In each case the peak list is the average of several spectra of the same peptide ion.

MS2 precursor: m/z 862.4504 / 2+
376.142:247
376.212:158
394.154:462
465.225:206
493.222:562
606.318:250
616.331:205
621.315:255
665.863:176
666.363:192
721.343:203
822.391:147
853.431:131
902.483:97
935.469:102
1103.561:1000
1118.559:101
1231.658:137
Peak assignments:
| m/z | ion |
|---|---|
| 376.21 | y4 |
| 606.32 | y6 +MV |
| 721.34 | y7 +N[Deamidated] |
| 822.39 | y8 +T |
| 935.47 | y9 +L |
| 1103.56 | y11 +PA |
| 1231.66 | y12 +K |
| 616.33 | y12++ |
| 665.86 | y13++ +V |
| 394.15 | b3 +YTE |
| 493.22 | b4 +V |
| 621.32 | b5 +K |
| 902.48 | b8 +PAL |
| 1118.56 | b10 +TN[Deamidated] |
| 376.14 | b3-H2O |
| 465.23 | a4 |
| 853.43 | precursor-H2O++ |
| 666.36 | y13++ isotope |
Peptide matches:
1. YTEVKPALTN[Deamidated]MVSAAK (confidence 99%)
Chemical formula: C76H126N18O25S
Matched intensity: 100%
Bonds covered: 8 of 15
Order not fixed by the main ion series: Y1-E3, P6-A7, M11-V12, S13-K16

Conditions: Sample species: Zea mays. The method of fragmentation was CID.